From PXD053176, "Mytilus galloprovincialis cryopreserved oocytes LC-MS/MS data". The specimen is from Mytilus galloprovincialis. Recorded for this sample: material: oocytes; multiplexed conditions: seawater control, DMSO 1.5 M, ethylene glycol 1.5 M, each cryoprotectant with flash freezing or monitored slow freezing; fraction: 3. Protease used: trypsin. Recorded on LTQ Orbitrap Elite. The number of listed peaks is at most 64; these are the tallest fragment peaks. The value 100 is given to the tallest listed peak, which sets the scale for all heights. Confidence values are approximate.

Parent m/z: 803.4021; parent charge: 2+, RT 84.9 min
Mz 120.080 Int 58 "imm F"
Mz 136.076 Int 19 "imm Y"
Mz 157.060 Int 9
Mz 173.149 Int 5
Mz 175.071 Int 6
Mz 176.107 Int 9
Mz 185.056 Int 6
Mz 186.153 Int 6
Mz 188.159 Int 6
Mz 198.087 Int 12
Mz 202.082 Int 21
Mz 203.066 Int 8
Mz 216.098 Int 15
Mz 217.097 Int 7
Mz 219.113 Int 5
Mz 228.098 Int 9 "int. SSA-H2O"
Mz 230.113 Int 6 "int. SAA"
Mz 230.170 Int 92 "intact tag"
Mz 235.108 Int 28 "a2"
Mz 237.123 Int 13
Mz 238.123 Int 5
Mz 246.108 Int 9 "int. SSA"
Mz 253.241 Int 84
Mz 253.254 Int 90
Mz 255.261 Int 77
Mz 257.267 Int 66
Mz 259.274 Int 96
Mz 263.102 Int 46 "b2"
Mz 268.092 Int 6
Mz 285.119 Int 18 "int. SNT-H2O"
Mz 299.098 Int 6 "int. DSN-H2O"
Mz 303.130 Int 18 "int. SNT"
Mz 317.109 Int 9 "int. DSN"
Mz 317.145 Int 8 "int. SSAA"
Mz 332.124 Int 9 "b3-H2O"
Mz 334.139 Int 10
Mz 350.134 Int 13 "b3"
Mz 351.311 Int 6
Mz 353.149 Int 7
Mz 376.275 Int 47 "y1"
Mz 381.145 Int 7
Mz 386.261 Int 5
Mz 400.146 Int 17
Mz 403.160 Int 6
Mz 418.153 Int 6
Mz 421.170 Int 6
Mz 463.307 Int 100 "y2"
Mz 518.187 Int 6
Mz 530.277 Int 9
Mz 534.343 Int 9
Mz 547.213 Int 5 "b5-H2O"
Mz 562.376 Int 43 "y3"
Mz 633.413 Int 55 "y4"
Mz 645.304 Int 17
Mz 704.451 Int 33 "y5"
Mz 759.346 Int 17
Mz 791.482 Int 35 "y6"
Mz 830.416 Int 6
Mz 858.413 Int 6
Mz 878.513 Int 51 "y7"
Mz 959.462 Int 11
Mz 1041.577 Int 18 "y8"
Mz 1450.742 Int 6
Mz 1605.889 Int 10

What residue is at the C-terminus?
It is lysine (K).

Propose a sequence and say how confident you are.
FDSNTYSSAAVSK(+229.16)
Chance of being right: 99%
Next best: none found

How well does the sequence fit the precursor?
The calculated m/z is 803.4015, so the error is +0.7 ppm.

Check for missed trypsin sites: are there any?
No, none.

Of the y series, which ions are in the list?
y1, y2, y3, y4, y5, y6, y7 and y8.

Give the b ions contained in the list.
b2 and b3.